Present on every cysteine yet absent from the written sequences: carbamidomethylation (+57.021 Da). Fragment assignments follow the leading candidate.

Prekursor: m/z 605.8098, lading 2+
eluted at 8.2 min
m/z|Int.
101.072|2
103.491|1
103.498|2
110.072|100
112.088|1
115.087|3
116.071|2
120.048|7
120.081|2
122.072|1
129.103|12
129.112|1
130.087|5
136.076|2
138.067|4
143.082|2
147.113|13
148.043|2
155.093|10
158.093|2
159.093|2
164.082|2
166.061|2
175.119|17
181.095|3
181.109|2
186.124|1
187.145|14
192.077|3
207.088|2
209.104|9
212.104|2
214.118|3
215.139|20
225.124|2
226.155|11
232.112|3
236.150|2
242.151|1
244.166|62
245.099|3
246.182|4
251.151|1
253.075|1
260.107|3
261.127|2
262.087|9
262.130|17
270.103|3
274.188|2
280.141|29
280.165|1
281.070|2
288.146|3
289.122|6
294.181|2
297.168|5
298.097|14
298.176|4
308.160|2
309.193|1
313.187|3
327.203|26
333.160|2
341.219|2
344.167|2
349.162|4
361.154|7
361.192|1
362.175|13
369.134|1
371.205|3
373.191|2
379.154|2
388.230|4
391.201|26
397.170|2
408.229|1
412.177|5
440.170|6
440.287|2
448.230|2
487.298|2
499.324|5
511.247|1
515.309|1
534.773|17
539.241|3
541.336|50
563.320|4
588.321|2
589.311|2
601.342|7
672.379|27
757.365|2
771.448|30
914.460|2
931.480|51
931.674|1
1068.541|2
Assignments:
imm H 110.07
imm R-NH3 112.09
a2 115.09
imm R 129.11
b2 143.08
y1-NH3 158.09
y1 175.12
int. AH-CO 181.11
int. NV-CO 186.12
int. AH 209.10
int. NV 214.12
int. CV-CO 232.11
int. CV 260.11
b3-H2O 262.13
int. HC-CO 270.10
y2 274.19
b3 280.14
int. HC 298.10
int. VNV 313.19
int. AHC 369.13
y3-NH3 371.21
y3 388.23
int. HCV 397.17
a4 412.18
b4 440.17
y4 487.30
a5 511.25
y9^2 534.77
b5 539.24
y5 601.34
y6 672.38
y7 771.45
y8-NH3 914.46
y8 931.48
y9 1068.54
Proposed sequence: AAHCVANVNVR - 99%
PTMs: only the fixed ones; Molecular formula: C49H83N19O15S; Mass error: +1.1 ppm; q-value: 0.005; Precursor neutral mass: 1209.605 Da; Peptide ends: one end was not made by the enzyme

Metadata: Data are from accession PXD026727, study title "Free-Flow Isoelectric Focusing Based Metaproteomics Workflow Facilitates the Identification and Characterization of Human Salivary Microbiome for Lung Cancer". Proteins were digested with trypsin. Instrument: Q Exactive Plus (fragmentation by HCD).